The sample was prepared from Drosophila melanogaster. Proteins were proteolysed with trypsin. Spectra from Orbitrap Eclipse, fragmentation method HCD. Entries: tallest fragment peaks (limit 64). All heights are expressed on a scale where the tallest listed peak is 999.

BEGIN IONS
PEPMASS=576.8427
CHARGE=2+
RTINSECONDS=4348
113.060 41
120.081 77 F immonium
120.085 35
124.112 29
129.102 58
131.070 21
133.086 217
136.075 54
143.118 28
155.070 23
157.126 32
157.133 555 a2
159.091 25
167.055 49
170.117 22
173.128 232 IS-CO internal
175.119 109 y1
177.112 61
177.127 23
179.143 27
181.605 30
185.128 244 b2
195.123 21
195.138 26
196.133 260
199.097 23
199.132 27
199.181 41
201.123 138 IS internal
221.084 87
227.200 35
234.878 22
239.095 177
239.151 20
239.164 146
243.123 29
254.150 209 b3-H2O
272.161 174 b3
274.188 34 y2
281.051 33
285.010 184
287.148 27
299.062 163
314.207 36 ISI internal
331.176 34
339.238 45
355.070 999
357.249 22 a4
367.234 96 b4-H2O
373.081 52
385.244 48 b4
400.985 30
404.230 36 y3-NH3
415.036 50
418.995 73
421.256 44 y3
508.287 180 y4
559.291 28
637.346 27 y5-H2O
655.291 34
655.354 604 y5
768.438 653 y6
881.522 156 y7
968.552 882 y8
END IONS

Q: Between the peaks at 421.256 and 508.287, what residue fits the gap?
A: A difference of 87.031 is observed; it matches serine (S), residue mass 87.032.

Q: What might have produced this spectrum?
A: AISILFSFVR [0.99]